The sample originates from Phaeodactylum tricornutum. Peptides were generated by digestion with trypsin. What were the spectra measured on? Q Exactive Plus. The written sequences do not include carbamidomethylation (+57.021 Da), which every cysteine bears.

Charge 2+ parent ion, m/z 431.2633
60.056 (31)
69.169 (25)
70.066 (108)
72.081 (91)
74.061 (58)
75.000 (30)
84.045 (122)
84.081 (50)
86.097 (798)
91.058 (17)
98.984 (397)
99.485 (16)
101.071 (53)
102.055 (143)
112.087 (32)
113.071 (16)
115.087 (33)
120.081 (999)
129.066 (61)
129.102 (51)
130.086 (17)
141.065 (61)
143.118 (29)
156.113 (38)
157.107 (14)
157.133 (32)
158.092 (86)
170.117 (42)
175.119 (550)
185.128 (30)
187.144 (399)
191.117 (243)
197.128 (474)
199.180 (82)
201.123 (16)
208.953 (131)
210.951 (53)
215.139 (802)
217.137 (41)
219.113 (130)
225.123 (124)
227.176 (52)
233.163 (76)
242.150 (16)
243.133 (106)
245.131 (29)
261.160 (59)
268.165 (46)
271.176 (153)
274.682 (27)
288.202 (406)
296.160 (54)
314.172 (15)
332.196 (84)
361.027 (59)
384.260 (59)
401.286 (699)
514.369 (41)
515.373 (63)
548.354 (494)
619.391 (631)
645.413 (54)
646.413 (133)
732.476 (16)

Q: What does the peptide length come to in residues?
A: 7 residues in total.

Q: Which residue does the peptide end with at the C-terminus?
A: It is arginine (R).

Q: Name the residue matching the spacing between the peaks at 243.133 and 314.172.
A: Observed difference: 71.039. Matching residue: alanine (A). Residue mass: 71.037.

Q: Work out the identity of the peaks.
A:
| m/z | ion |
|---|---|
| 84.045 | imm(E-18) |
| 86.097 | imm(L/I) |
| 102.055 | a1 |
| 112.087 | imm(R-17) |
| 120.081 | imm(F) |
| 157.107 | y1-18 |
| 157.133 | int LA-28 |
| 158.092 | y1-17 |
| 175.119 | y1 |
| 185.128 | int LA |
| 191.117 | int AF-28 |
| 199.180 | int LL-28 |
| 215.139 | a2 |
| 219.113 | int AF |
| 225.123 | b2-18 |
| 227.176 | int LL |
| 233.163 | int FL-28 |
| 243.133 | b2 |
| 261.160 | int FL |
| 271.176 | y2-17 |
| 274.682 | y4^2 |
| 288.202 | y2 |
| 296.160 | b3-18 |
| 314.172 | b3 |
| 332.196 | int LAF |
| 384.260 | y3-17 |
| 401.286 | y3 |
| 548.354 | y4 |
| 619.391 | y5 |
| 732.476 | y6 |

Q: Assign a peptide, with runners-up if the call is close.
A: ELAFLLR, probability 0.99

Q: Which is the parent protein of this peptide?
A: Type III pantothenate kinase (PHATRDRAFT_50570, B7GEI7), residues 259 to 265.

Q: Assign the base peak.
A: m/z 120.081 is assigned as imm(F), that is, the immonium ion of phenylalanine.

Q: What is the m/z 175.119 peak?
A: Identity of m/z 175.119: y1 - the last residue (R), charge 1+.